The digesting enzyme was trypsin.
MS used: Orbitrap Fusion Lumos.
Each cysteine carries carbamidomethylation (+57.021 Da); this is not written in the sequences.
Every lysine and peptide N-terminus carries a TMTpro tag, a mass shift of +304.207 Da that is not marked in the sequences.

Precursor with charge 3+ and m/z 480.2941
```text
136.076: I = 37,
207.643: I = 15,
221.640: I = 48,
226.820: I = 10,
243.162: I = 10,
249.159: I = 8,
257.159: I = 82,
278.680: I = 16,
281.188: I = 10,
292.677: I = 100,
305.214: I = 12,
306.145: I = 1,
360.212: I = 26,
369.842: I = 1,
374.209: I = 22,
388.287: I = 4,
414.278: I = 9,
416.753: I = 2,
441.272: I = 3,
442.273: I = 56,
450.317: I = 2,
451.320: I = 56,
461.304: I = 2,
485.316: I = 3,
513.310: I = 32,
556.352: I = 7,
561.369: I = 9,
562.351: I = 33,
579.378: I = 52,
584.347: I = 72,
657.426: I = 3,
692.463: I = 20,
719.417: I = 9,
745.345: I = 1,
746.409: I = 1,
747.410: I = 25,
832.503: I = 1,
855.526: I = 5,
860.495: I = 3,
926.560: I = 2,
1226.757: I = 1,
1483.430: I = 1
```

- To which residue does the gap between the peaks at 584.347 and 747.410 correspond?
  The separation is 163.063, consistent with tyrosine (Y) at residue mass 163.063.

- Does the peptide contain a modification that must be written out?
  No reportable modification.

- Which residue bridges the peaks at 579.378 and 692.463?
  The gap equals 113.085 and corresponds to leucine or isoleucine (L/I), which has a residue mass of 113.084.

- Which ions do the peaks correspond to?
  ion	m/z
y1 +K	451.32
y2 +Q	579.38
y3 +I	692.46
y4 +Y	855.53
y5 +A	926.56
b1 +H	442.27
b1++	221.64
b2 +A	513.31
b2++	257.16
b3 +A	584.35
b3++	292.68
b4 +Y	747.41
b4++	374.21
b5 +I	860.50
y2-H2O	561.37
y2-NH3	562.35
a1	414.28
a2	485.32
a3	556.35
a4	719.42
a5	832.50
internal AAY	306.15
immonium Y	136.08
whole tag	305.21

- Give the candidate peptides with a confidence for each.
  HAAYIQK (confidence 99%)